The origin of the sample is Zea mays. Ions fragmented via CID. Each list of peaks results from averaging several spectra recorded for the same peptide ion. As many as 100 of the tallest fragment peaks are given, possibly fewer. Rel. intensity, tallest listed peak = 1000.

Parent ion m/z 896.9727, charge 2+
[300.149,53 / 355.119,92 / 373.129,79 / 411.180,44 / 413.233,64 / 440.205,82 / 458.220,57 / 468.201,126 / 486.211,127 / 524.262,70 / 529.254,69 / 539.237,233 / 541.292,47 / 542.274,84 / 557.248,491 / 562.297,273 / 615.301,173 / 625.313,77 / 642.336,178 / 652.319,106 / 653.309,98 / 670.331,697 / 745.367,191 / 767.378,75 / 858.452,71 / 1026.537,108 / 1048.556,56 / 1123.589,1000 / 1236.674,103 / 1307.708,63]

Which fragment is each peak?
745.37 [y5], 858.45 [y6], 1026.54 [y8], 1123.59 [y9], 562.30 [y9^2+], 1236.67 [y10], 1307.71 [y11], 373.13 [b3], 486.21 [b4], 557.25 [b5], 670.33 [b6], 767.38 [b7], 1048.56 [b10], 355.12 [b3-H2O], 468.20 [b4-H2O], 539.24 [b5-H2O], 652.32 [b6-H2O], 653.31 [b6-NH3], 458.22 [a4], 529.25 [a5], 642.34 [a6], 300.15 [int(DLA)], 413.23 [int(DLAL)]

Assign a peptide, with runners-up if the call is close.
- EQDLALPPALPWWTR	99%

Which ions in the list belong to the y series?
y5, y6, y8, y9, y10 and y11.